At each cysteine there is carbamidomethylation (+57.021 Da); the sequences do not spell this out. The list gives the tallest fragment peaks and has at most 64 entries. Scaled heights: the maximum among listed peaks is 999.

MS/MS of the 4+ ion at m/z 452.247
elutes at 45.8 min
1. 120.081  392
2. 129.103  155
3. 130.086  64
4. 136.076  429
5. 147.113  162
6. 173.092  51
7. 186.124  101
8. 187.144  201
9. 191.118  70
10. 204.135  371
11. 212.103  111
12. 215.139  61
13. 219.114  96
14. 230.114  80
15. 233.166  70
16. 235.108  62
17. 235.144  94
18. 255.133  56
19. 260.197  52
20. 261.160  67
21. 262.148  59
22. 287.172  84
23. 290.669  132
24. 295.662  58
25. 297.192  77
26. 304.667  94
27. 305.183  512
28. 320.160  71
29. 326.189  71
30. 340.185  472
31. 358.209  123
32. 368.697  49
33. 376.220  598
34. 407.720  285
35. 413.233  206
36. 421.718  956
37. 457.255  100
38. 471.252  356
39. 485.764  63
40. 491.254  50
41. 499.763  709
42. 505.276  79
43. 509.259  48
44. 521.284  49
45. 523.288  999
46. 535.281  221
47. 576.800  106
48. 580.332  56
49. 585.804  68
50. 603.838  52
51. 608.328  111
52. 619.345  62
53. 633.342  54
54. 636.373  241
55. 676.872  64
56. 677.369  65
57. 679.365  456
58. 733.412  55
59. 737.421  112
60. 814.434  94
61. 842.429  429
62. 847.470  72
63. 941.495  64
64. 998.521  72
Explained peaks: 147.11 = y1, 204.14 = y2, 305.18 = y3, 376.22 = y4, 523.29 = y5, 262.15 = y5^2+, 636.37 = y6, 737.42 = y7, 509.26 = b5, 255.13 = b5^2+, 608.33 = b6, 304.67 = b6^2+, 679.37 = b7, 340.19 = b7^2+, 842.43 = b8, 421.72 = b8^2+, 941.50 = b9, 471.25 = b9^2+, 998.52 = b10, 499.76 = b10^2+, 535.28 = b11^2+, 585.80 = b12^2+, 129.10 = y1-H2O, 130.09 = y1-NH3, 186.12 = y2-H2O, 287.17 = y3-H2O, 358.21 = y4-H2O, 505.28 = y5-H2O, 619.35 = y6-NH3, 847.47 = y9-H2O, 295.66 = b6-H2O^2+, 576.80 = b12-H2O^2+, 633.34 = b13-H2O^2+, 580.33 = a6, 814.43 = a8, 173.09 = internal AT, 187.14 = internal TL-CO, 191.12 = internal FA-CO, 212.10 = internal GAT-H2O, 215.14 = internal TL, 219.11 = internal FA, 230.11 = internal GAT, 233.17 = internal LF-CO, 235.11 = internal AY, 261.16 = internal LF, 320.16 = internal YVG, 120.08 = imm. F, 136.08 = imm. Y
Assignment: GHRGTVAYVGATLFATGK
Confidence: almost certain, 99%
Alternative assignments: n/a
PTMs: none | Formula: C81H128N24O23 | Bonds covered: 13 of 17 | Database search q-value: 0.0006 | From protein: Dynactin subunit 1 (DCTN1, Q14203) | Location: 39-56 | Species: Homo sapiens | Observed mass: 1804.959 Da

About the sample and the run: Derived from Homo sapiens. Structural study of the dynactin complex combining cryo-EM with crosslinking mass spectrometry to build models of the shoulder and pointed end. Purified dynactin was crosslinked with BS3, digested, and crosslinked peptides were enriched by strong cation exchange and size exclusion chromatography fractionation before LC-MS/MS; crosslinks support subunit assignment. Sample conditions: run type: fraction series; material: purified dynactin complex from brain; treatment: BS3 crosslinking; dose: 1.5 mM BS3; time: 2 hours crosslinking at 4 °C; extract: strong cation exchange crosslink enrichment; fraction: SCX fractions 22-23. Peptides were produced with trypsin as the protease. Measurements were performed with Orbitrap Fusion Lumos as the instrument.